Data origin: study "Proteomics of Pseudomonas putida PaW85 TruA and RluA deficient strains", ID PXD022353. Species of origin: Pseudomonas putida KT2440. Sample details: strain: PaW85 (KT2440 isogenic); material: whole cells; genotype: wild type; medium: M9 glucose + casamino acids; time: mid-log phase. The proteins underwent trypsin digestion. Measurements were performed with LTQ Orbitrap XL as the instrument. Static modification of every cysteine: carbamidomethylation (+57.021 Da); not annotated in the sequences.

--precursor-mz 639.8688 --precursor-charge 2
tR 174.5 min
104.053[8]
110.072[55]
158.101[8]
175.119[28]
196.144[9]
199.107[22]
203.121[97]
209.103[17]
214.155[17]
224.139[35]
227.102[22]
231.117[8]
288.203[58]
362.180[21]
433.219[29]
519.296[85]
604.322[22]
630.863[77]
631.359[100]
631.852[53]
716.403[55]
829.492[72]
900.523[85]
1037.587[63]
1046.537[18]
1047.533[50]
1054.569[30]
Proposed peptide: QLHALWLELR 99%
Modified residues: none
Chemical formula: C60H95N17O14
Calculated monoisotopic mass: 1277.7244 Da
Share of listed intensity explained: 70%
Bonds covered: 6 of 9
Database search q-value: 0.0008
Species: Pseudomonas putida
Neutral mass: 1277.723 Da
Order not shown by the fragments: Q1-L2, W6-E8
Fragment matches: 110.072 -> imm. H | 175.119 -> y1 | 209.103 -> internal-HA | 214.155 -> a2 | 224.139 -> b2-H2O | 288.203 -> y2 | 362.180 -> b3-NH3 | 433.219 -> b4-NH3 | 519.296 -> y8^2 | 630.863 -> prec-H2O^2 | 631.359 -> prec-NH3^2 | 716.403 -> y5 | 829.492 -> y6 | 900.523 -> y7 | 1037.587 -> y8